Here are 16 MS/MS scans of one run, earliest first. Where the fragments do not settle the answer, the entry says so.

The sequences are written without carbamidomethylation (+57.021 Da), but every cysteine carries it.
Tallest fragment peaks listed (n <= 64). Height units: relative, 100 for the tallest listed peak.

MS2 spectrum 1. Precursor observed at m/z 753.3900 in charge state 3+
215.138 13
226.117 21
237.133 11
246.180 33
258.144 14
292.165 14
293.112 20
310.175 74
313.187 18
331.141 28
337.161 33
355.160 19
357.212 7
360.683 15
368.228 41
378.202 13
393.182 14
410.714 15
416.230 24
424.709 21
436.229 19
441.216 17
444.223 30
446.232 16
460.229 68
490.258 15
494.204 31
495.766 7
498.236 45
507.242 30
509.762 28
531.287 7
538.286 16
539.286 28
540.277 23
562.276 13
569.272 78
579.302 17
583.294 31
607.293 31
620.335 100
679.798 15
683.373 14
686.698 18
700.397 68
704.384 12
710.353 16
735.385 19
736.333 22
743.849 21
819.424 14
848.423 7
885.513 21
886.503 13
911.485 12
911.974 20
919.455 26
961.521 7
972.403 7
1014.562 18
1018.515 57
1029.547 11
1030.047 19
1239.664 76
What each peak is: 490.26 y4, 700.40 y6, 885.51 y8, 1014.56 y9, 1239.66 y11, 620.34 y11++, 911.49 y16++, 1029.55 y18++, 686.70 y18+++, 337.16 b3, 436.23 b4, 583.29 b5, 848.42 b7, 424.71 b7++, 919.46 b8, 460.23 b8++, 1018.52 b9, 509.76 b9++, 258.14 y2-NH3, 683.37 y6-NH3, 215.14 IT internal, 226.12 PQ internal, 237.13 HV internal, 355.16 PQE internal, 540.28 PQEGK internal, 1030.05 y18++ 13C
Candidates, best first:
1. AQHVFQHAVPQEGKPITNQK with an M+1 precursor: 0.90
Formula: C100H157N31O29
Theoretical neutral mass: 2256.1763 Da
Explained intensity: 47%
Protein: Bleomycin hydrolase (BLMH, Q13867)
Neutral mass: 2257.148 Da (M+1 peak)

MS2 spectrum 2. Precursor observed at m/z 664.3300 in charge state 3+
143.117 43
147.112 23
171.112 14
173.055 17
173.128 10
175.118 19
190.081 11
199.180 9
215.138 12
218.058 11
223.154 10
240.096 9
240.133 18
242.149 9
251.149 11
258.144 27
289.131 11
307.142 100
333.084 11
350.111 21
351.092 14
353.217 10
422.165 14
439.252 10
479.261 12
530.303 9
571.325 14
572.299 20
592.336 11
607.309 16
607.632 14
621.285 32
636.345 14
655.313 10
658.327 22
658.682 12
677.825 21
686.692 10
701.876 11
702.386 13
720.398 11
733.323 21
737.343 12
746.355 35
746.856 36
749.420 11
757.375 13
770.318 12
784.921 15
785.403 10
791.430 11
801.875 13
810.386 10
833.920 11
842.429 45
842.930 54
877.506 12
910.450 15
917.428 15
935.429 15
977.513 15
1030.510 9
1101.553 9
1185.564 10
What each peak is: 147.11 y1, 307.14 y2, 422.17 y3, 621.29 y11++, 677.83 y12++, 746.36 y13++, 810.39 y14++, 910.45 y16++, 171.11 b2, 258.14 b3, 636.35 b6, 749.42 b7, 530.30 b10++, 784.92 b15++, 842.43 b16++, 289.13 y2-H2O, 737.34 y13-H2O++, 801.88 y14-NH3++, 240.13 b3-H2O, 353.22 b4-H2O, 833.92 b16-NH3++, 143.12 a2, 658.33 parent-NH3+++, 223.15 HI-CO internal, 242.15 LQ internal, 251.15 HI internal, 746.86 y13++ 13C, 842.93 b16++ 13C
Candidates, best first:
1. GLSLQHIGRPHSGIDDCK with an M+1 precursor: 0.90
Formula: C83H136N28O27S
Theoretical neutral mass: 1988.9850 Da
Explained intensity: 58%
Protein: ERI1 exoribonuclease 3 (ERI3, O43414)
Neutral mass: 1989.968 Da (M+1 peak)

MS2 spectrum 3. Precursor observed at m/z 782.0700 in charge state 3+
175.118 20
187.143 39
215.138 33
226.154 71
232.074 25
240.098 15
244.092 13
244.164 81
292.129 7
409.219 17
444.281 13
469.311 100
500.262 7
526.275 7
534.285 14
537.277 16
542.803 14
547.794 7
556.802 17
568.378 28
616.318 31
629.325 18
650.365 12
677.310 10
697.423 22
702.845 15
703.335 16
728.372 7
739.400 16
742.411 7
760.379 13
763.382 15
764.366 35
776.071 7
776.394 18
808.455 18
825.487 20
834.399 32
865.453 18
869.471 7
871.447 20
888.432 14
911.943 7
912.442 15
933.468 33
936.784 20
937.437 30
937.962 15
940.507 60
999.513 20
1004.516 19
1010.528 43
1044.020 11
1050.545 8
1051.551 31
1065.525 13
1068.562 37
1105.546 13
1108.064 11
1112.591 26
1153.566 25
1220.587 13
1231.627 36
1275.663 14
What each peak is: 244.16 y2, 469.31 y4, 568.38 y5, 697.42 y6, 825.49 y7, 940.51 y8, 1068.56 y9, 1231.63 y10, 616.32 y10++, 1044.02 y17++, 1108.06 y18++, 629.33 b5, 742.41 b6, 871.45 b7, 999.51 b8, 500.26 b8++, 1112.59 b9, 556.80 b9++, 1275.66 b10, 888.43 b14++, 937.96 b15++, 1050.55 b17++, 226.15 y2-H2O, 808.46 y7-NH3, 1051.55 y9-NH3, 526.28 y9-NH3++, 728.37 y12-NH3++, 547.79 b9-H2O++, 776.07 parent-NH3+++, 244.09 NE internal, 292.13 YQ internal
Candidates, best first:
1. KKNEELEQLYQDQEVPKPK with an M+1 precursor: 0.90
Formula: C103H167N27O35
Theoretical neutral mass: 2342.2118 Da
Explained intensity: 55%
Protein: Pyridoxine-5'-phosphate oxidase (PNPO, Q9NVS9)
Neutral mass: 2343.188 Da (M+1 peak)

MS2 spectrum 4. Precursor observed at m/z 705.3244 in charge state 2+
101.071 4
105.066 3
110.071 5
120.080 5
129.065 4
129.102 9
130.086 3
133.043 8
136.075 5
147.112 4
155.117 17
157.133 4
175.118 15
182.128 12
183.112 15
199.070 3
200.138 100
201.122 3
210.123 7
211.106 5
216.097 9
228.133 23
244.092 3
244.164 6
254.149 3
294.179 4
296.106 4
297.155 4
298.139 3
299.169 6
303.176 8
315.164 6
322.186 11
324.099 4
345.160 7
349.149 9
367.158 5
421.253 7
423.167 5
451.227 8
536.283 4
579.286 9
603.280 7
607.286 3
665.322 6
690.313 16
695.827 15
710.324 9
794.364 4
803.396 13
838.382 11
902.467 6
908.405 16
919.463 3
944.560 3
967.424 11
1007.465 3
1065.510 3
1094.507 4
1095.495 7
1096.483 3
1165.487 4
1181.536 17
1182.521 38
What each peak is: 175.12 y1, 421.25 y3, 536.28 y4, 665.32 y5, 794.36 y6, 908.41 y7, 1094.51 y9, 1181.54 y10, 228.13 b2, 315.16 b3, 210.12 b2-H2O, 211.11 b2-NH3, 297.16 b3-H2O, 298.14 b3-NH3, 101.07 a1, 200.14 a2, 695.83 parent-H2O++, 216.10 NE-CO internal, 244.09 NE internal, 120.08 immonium F
Candidates, best first:
1. QVSSVNEEDFVR with an M+1 precursor: 0.75
2. QVSSVN(+0.98)EEDFVR: 0.15
Either deamidation, or the instrument picked a heavier isotope.
Protein: Interleukin-6 receptor subunit beta (IL6ST, P40189)
Neutral mass: 1408.634 Da (M+1 peak)

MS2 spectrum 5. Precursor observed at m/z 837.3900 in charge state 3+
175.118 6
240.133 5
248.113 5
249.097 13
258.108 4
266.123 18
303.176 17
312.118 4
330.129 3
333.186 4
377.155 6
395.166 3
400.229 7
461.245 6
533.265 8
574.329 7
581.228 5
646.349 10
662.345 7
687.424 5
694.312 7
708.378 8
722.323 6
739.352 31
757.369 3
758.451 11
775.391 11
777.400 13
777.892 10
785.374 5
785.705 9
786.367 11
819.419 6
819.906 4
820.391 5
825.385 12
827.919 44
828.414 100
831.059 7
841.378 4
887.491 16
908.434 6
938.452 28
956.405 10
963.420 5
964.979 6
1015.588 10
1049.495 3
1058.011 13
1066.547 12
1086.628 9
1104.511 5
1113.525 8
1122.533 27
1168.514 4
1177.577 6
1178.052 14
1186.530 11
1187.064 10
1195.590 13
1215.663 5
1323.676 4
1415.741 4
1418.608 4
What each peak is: 175.12 y1, 303.18 y2, 533.27 y4, 646.35 y5, 775.39 y6, 938.45 y7, 1066.55 y8, 1195.59 y9, 1323.68 y10, 662.35 y10++, 908.43 y14++, 964.98 y15++, 1058.01 y17++, 1122.53 y18++, 266.12 b2, 395.17 b3, 581.23 b5, 694.31 b6, 841.38 b7, 956.41 b8, 722.32 b12++, 786.37 b13++, 1177.58 y9-H2O, 1049.50 y17-NH3++, 1113.53 y18-H2O++, 1178.05 y19-NH3++, 248.11 b2-H2O, 249.10 b2-NH3, 377.16 b3-H2O, 831.06 parent-H2O+++, 258.11 QE internal
Candidates, best first:
1. HQEGEIFDTEKEKYEITEQR with an M+1 precursor: 0.90
Formula: C108H165N29O40
Theoretical neutral mass: 2508.1769 Da
Explained intensity: 44%
Protein: Large ribosomal subunit protein eL6 (RPL6, Q02878)
Neutral mass: 2509.148 Da (M+1 peak)

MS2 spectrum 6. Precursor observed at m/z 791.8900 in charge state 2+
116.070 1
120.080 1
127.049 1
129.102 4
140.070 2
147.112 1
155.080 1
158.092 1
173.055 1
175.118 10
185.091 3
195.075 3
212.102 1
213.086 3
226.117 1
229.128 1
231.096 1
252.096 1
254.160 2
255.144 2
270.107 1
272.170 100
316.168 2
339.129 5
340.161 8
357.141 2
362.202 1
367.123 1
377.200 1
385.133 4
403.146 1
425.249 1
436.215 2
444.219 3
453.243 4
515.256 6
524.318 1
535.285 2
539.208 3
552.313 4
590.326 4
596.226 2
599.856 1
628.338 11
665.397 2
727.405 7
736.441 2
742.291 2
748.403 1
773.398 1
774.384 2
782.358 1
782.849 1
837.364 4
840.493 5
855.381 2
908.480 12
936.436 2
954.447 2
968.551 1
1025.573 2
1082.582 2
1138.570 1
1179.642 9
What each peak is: 175.12 y1, 272.17 y2, 444.22 y4, 515.26 y5, 628.34 y6, 727.41 y7, 840.49 y8, 968.55 y9, 1025.57 y10, 1082.58 y11, 1179.64 y12, 590.33 y12++, 231.10 b2, 403.15 b4, 742.29 b8, 855.38 b9, 954.45 b10, 1138.57 b12, 158.09 y1-NH3, 254.16 y2-H2O, 255.14 y2-NH3, 213.09 b2-H2O, 270.11 b3-H2O, 385.13 b4-H2O, 539.21 b6-H2O, 596.23 b7-H2O, 837.36 b9-H2O, 936.44 b10-H2O, 155.08 PG internal, 173.06 GD internal, 212.10 PGG internal, 340.16 PGGQ internal, 453.24 PGGQL internal, 552.31 PGGQLV internal
Candidates, best first:
1. ETGDPGGQLVLAGDPR with an M+1 precursor: 0.90
Formula: C66H108N20O25
Theoretical neutral mass: 1580.7794 Da
Explained intensity: 78%
Protein: Helicase MOV-10 (MOV10, Q9HCE1)
Neutral mass: 1581.765 Da (M+1 peak)

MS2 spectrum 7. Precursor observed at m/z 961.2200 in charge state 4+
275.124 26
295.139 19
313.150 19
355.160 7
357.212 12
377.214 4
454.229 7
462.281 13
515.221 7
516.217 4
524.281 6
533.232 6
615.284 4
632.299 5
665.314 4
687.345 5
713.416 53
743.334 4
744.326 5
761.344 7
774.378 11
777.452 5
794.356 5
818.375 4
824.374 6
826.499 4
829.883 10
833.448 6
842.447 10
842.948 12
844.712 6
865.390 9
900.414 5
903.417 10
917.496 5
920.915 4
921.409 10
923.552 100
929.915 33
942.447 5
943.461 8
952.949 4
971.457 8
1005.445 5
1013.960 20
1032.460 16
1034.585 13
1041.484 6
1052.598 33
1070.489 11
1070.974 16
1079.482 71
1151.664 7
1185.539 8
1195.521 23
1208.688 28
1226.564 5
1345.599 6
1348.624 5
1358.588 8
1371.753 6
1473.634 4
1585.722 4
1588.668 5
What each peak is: 713.42 y6, 357.21 y6++, 826.50 y7, 923.55 y8, 462.28 y8++, 1052.60 y9, 1151.66 y10, 1208.69 y11, 1371.75 y12, 842.45 y15++, 275.12 b2, 665.31 b12++, 794.36 b15++, 829.88 b16++, 865.39 b17++, 929.92 b18++, 1013.96 b20++, 1079.48 b21++, 1345.60 b26++, 1034.59 y9-H2O, 833.45 y15-H2O++, 920.92 b18-H2O++, 921.41 b18-NH3++, 1005.45 b20-NH3++, 1070.97 b21-NH3++, 295.14 PNT-H2O internal, 313.15 PNT internal, 355.16 PQE internal, 454.23 PQEV internal, 533.23 PNTYG internal, 632.30 PNTYGV internal, 842.95 y15++ 13C
Candidates, best first:
1. HHPSNKEEEGLANGSAAEPAMPNTYGVEPLPQEVLK with an M+1 precursor: 0.90
Formula: C166H258N46O57S
Theoretical neutral mass: 3839.8425 Da
Explained intensity: 73%
Protein: DNA replication licensing factor MCM2 (MCM2, P49736)
Neutral mass: 3840.851 Da (M+1 peak)

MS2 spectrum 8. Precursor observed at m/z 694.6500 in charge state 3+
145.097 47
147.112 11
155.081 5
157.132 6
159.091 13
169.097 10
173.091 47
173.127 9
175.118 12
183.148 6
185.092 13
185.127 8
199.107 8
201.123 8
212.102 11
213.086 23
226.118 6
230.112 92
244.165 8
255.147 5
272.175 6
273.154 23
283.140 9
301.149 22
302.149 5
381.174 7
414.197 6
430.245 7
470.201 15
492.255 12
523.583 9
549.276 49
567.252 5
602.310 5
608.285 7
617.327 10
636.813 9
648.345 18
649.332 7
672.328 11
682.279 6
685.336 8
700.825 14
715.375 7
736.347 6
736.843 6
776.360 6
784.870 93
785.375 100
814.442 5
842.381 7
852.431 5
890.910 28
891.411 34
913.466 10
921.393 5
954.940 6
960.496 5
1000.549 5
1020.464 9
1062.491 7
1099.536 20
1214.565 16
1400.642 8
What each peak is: 175.12 y1, 492.26 y4, 549.28 y5, 648.35 y6, 913.47 y8, 1099.54 y9, 1214.57 y10, 1400.64 y11, 700.83 y11++, 736.35 y12++, 784.87 y13++, 842.38 y14++, 890.91 y15++, 954.94 y17++, 173.09 b2, 230.11 b3, 301.15 b4, 776.36 y13-NH3++, 155.08 b2-H2O, 212.10 b3-H2O, 283.14 b4-H2O, 145.10 a2, 273.15 a4, 169.10 AP internal, 185.09 PD-CO internal, 213.09 PD internal, 226.12 GAP internal, 381.17 APDP internal, 470.20 DPAW internal, 567.25 PDPAW internal, 682.28 PDPAWD internal, 159.09 immonium W, 736.84 y12++ 13C, 785.38 y13++ 13C, 891.41 y15++ 13C
Candidates, best first:
1. TAGAPDPAWDWQHVGPGYR with an M+1 precursor: 0.90
Formula: C95H129N27O27
Theoretical neutral mass: 2079.9551 Da
Explained intensity: 80%
Protein: Nucleolar protein 3 (NOL3, O60936)
Neutral mass: 2080.928 Da (M+1 peak)

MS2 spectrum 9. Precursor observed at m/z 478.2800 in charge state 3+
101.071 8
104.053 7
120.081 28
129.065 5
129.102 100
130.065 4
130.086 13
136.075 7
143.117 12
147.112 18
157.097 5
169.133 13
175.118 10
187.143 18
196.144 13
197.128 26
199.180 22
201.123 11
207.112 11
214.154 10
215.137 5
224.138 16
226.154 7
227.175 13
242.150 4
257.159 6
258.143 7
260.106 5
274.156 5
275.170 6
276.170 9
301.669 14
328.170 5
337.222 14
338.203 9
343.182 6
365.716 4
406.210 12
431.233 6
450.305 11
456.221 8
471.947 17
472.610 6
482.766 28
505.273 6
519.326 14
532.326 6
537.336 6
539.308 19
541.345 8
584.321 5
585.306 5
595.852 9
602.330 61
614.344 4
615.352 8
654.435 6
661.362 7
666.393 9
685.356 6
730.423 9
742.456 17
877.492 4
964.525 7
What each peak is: 147.11 y1, 275.17 y2, 406.21 y3, 505.27 y4, 602.33 y5, 301.67 y5++, 730.42 y6, 365.72 y6++, 877.49 y7, 964.53 y8, 482.77 y8++, 539.31 y9++, 595.85 y10++, 242.15 b2, 129.10 y1-H2O, 130.09 y1-NH3, 257.16 y2-H2O, 258.14 y2-NH3, 585.31 y5-NH3, 224.14 b2-H2O, 337.22 b3-H2O, 338.20 b3-NH3, 450.31 b4-H2O, 537.34 b5-H2O, 101.07 a1, 214.15 a2, 471.95 parent-H2O+++, 169.13 PV-CO internal, 197.13 PV internal, 199.18 LL-CO internal, 201.12 LS internal, 226.15 KP internal, 227.18 LL internal, 260.11 MQ internal, 276.17 FK internal, 328.17 PVM internal, 104.05 immonium M, 120.08 immonium F
Candidates, best first:
1. QLLLSFKPVMQK with an M+1 precursor: 0.90
Formula: C67H114N16O16S
Theoretical neutral mass: 1430.8319 Da
Explained intensity: 73%
Protein: Eukaryotic translation initiation factor 4 gamma 2 (EIF4G2, P78344)
Neutral mass: 1431.818 Da (M+1 peak)

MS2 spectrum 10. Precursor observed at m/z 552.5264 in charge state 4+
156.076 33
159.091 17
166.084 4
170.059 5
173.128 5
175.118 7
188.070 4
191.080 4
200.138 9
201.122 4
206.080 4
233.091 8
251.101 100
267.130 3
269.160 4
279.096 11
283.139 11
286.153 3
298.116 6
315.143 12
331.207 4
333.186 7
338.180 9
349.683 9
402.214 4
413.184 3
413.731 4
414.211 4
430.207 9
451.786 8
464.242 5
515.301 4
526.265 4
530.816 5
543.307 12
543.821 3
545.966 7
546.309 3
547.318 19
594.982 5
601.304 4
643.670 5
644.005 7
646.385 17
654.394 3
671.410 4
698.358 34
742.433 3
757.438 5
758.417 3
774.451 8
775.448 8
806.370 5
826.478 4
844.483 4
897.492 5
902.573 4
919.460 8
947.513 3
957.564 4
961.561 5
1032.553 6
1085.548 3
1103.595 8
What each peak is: 156.08 y1, 269.16 y2, 601.30 y5, 698.36 y6, 349.68 y6++, 413.73 y7++, 897.49 y8, 643.67 y17+++, 279.10 b2, 251.10 a2, 283.14 PGQ internal, 430.21 PGQF internal, 644.01 y17+++ 13C
Candidates, best first:
1. DYFGAHTYELLAKPGQFIH: 0.90
Formula: C105H147N25O28
Theoretical neutral mass: 2206.0847 Da
Explained intensity: 43%
Protein: 6-phosphogluconate dehydrogenase, decarboxylating (PGD, P52209)
Neutral mass: 2206.076 Da

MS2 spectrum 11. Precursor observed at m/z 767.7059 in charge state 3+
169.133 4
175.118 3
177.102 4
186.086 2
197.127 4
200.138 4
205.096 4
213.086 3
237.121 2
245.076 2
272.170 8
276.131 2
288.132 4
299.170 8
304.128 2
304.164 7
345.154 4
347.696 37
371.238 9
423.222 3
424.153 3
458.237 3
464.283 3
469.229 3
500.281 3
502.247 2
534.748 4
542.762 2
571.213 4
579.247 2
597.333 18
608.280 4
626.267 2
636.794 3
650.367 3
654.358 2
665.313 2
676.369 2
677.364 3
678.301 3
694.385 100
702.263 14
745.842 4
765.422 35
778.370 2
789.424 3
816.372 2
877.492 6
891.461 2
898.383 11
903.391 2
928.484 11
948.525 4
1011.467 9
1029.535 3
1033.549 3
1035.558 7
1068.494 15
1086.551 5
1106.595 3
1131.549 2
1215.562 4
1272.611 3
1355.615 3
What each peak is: 175.12 y1, 272.17 y2, 371.24 y3, 500.28 y4, 597.33 y5, 299.17 y5++, 694.39 y6, 347.70 y6++, 765.42 y7, 928.48 y8, 1029.54 y9, 1086.55 y10, 424.15 b4, 702.26 b6, 898.38 b8, 1011.47 b9, 1068.49 b10, 534.75 b10++, 1215.56 b11, 608.28 b11++, 636.79 b12++, 676.37 y6-H2O, 677.36 y6-NH3, 1355.62 b13-H2O, 169.13 PV-CO internal, 177.10 GF-CO internal, 197.13 PV internal, 205.10 GF internal, 423.22 PPEV internal
Candidates, best first:
1. NDGHFMPVLGFGTYAPPEVPR: 0.99
Formula: C106H153N27O29S
Theoretical neutral mass: 2300.1048 Da
Explained intensity: 76%
Neutral mass: 2300.096 Da

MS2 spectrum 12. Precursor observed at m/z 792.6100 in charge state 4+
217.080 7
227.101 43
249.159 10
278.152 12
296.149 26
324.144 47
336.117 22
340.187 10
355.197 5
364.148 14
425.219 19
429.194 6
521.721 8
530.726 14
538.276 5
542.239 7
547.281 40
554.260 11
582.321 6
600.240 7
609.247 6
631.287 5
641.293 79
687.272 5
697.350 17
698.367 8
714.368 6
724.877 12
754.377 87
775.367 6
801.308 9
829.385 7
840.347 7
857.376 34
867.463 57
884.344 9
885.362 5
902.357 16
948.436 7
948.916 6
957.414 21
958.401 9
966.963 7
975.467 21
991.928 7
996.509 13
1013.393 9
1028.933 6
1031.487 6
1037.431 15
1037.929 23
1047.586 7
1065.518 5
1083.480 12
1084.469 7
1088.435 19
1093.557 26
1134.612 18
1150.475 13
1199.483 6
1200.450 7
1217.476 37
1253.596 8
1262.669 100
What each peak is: 278.15 y2, 425.22 y3, 554.26 y4, 641.29 y5, 754.38 y6, 867.46 y7, 996.51 y8, 1093.56 y9, 547.28 y9++, 1253.60 y10, 975.47 y16++, 687.27 b6, 801.31 b7, 902.36 b8, 1088.44 b9, 1217.48 b10, 609.25 b10++, 957.41 b16++, 1037.43 b17++, 1150.48 b19++, 538.28 y9-H2O++, 966.96 y16-NH3++, 1031.49 y17-NH3++, 884.34 b8-H2O, 1199.48 b10-H2O, 1200.45 b10-NH3, 600.24 b10-H2O++, 948.92 b16-NH3++, 1028.93 b17-NH3++, 217.08 SE internal, 227.10 EP internal, 340.19 PEL internal, 355.20 PEK internal, 364.15 FSE internal, 582.32 PEKNL internal, 697.35 PEKNLD internal, 1037.93 b17++ 13C
Candidates, best first:
1. GFSEEHNTWEPEKNLDCPELISEFMK with an M+1 precursor: 0.90
Formula: C139H204N34O47S2
Theoretical neutral mass: 3165.4060 Da
Explained intensity: 63%
Protein: Chromobox protein homolog 5 (CBX5, P45973)
Neutral mass: 3166.411 Da (M+1 peak)

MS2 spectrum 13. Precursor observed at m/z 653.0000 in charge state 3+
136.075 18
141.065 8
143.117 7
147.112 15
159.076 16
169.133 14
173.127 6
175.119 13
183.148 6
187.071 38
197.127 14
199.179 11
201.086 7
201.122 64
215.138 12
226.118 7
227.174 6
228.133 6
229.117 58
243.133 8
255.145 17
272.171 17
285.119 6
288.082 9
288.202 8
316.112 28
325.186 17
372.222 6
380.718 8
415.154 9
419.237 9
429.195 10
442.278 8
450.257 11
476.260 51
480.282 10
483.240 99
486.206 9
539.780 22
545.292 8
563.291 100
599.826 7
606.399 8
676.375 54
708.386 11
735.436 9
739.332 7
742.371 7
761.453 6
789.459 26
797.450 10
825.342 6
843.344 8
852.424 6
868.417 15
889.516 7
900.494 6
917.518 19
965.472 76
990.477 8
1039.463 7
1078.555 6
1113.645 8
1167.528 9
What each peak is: 175.12 y1, 272.17 y2, 419.24 y3, 476.26 y4, 563.29 y5, 676.38 y6, 789.46 y7, 917.52 y8, 1113.65 y10, 187.07 b2, 316.11 b3, 429.20 b4, 843.34 b9, 1039.46 b11, 1167.53 b12, 255.15 y2-NH3, 900.49 y8-NH3, 450.26 y8-H2O++, 825.34 b9-H2O, 159.08 a2, 169.13 PV-CO internal, 173.13 LS-CO internal, 197.13 PV internal, 199.18 LL-CO internal, 201.12 LS internal, 215.14 EL-CO internal, 227.17 LL internal, 228.13 VQ internal, 243.13 EL internal, 325.19 PVQ internal
Candidates, best first:
1. GEELGGGQDPVQLLSGFPR with an M+1 precursor: 0.90
Formula: C85H134N24O29
Theoretical neutral mass: 1954.9749 Da
Explained intensity: 55%
Protein: UBX domain-containing protein 1 (UBXN1, Q04323)
Neutral mass: 1955.978 Da (M+1 peak)

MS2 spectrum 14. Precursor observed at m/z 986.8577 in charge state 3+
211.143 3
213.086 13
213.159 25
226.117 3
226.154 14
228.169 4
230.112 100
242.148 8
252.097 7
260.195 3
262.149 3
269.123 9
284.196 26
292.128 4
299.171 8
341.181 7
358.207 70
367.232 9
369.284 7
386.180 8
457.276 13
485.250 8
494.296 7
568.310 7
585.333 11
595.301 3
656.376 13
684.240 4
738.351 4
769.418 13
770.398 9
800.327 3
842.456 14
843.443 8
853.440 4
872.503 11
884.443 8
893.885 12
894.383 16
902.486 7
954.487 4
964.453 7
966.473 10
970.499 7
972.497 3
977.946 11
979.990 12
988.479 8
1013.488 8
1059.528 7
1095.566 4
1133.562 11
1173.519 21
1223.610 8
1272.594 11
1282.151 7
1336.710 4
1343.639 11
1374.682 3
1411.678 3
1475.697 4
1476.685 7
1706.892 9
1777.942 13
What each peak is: 230.11 y2, 358.21 y3, 457.28 y4, 585.33 y5, 656.38 y6, 842.46 y7, 970.50 y8, 1133.56 y9, 213.16 b2, 284.20 b3, 213.09 y2-NH3, 341.18 y3-NH3, 568.31 y5-NH3, 226.15 KP internal, 228.17 VK internal, 242.15 QL internal, 292.13 YQ internal, 299.17 AQV internal, 386.18 QWA internal, 485.25 WAQV internal
Candidates, best first:
1. IVAIGTSDLDKTQLEQLYQWAQVKPN: 0.90
Formula: C133H212N34O42
Theoretical neutral mass: 2957.5498 Da
Explained intensity: 53%
Protein: Glutamate--cysteine ligase regulatory subunit (GCLM, P48507)
Neutral mass: 2957.551 Da

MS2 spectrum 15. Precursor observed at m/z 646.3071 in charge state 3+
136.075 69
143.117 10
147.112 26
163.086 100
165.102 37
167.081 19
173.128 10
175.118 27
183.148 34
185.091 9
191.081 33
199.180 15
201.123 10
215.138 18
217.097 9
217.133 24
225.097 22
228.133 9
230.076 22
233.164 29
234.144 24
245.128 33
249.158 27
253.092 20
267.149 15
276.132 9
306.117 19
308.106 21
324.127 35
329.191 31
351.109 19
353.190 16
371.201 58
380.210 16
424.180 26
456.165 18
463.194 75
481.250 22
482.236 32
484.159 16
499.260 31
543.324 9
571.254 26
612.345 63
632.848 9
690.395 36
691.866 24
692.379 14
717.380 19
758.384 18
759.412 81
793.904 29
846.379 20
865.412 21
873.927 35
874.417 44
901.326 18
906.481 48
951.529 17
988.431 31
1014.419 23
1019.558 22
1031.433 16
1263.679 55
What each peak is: 147.11 y1, 234.14 y2, 371.20 y3, 499.26 y4, 612.35 y5, 759.41 y6, 380.21 y6++, 906.48 y7, 1019.56 y8, 1263.68 y10, 758.38 y12++, 793.90 y13++, 873.93 y14++, 191.08 b1, 351.11 b2, 1031.43 b8, 353.19 y3-H2O, 481.25 y4-H2O, 482.24 y4-NH3, 691.87 y11-H2O++, 865.41 y14-NH3++, 163.09 a1, 217.13 PF-CO internal, 225.10 HS internal, 245.13 PF internal, 253.09 DH internal, 324.13 ADH internal, 484.16 CADH internal
Candidates, best first:
1. (+43.01)-FCADHPFLFFIQHSK: 0.99
Formula: C92H125N23O22S
Theoretical neutral mass: 1935.9090 Da
Explained intensity: 53%
Protein: Serpin B6 (SERPINB6, P35237)
Neutral mass: 1935.899 Da

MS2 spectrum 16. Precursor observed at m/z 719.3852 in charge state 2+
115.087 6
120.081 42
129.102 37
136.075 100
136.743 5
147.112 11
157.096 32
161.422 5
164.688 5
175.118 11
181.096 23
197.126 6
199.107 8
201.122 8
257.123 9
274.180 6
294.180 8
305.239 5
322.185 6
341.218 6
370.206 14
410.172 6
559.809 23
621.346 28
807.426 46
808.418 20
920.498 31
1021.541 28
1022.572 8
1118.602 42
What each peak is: 175.12 y1, 322.19 y2, 621.35 y4, 807.43 y5, 920.50 y6, 1021.54 y7, 1118.60 y8, 559.81 y8++, 157.10 b1, 129.10 a1, 181.10 PT-H2O internal, 199.11 PT internal, 120.08 immonium F, 136.08 immonium Y
Candidates, best first:
1. (+43.01)-IYPTIWWLFR: 0.99
Formula: C74H100N16O14
Theoretical neutral mass: 1436.7605 Da
Explained intensity: 78%
Protein: Glucose-6-phosphate 1-dehydrogenase (G6PD, P11413)
Neutral mass: 1436.756 Da

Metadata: Material from Homo sapiens was analysed. The sample: material: glioblastoma cell line cells. Peptide fragmentation: HCD.